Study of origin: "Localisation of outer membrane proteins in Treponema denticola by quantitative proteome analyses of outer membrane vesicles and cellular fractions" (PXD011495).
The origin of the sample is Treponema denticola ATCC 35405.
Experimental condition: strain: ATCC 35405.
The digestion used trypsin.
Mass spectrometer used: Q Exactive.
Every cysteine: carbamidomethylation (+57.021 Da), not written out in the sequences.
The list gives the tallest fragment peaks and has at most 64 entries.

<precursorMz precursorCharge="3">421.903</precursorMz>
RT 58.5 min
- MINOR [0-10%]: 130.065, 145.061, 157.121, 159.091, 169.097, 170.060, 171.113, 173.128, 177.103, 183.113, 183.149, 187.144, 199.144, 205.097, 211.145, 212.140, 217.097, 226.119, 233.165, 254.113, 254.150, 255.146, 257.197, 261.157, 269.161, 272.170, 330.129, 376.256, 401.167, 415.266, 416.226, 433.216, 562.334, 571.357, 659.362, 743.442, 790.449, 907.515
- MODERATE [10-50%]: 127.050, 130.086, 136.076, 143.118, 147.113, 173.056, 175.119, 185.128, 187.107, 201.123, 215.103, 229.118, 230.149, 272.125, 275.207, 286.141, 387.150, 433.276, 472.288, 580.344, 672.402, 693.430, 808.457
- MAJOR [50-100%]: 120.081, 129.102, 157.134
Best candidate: ALGDVDLFGTKK
P(correct): 99%
Runners-up: -
Chemical formula: C57H94N14O18 | Cleavages seen: 9 of 11 | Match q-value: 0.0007 | Source protein: YokE-like PH domain-containing protein (TDE_0806, Q73PJ3) | Taxon: Treponema denticola | Residues the ladder does not order: A1-L2, G3-D4
Fragment assignments: 157.134: a2 | 129.102: y1-H2O | 120.081: immonium F | 580.344: y5 | 808.457: y7 | 433.276: y4 | 187.107: int DV-CO | 215.103: int DV | 693.430: y6 | 147.113: y1 | 275.207: y2 | 185.128: b2 | 230.149: int TK | 130.086: y1-NH3 | 173.056: int GD | 201.123: int DL-CO | 143.118: int LG-CO | 286.141: int LGD | 229.118: int DL | 272.125: int GDV | 387.150: int GDVD | 171.113: int LG | 212.140: int TK-H2O | 415.266: y4-H2O | 376.256: y3 | 145.061: int GD-CO | 907.515: y8 | 416.226: p-NH3 3+ | 177.103: int FG-CO | 233.165: int LF-CO | 790.449: y7-H2O | 330.129: int DVD | 257.197: y2-H2O | 205.097: int FG | 261.157: int LF | 562.334: y5-H2O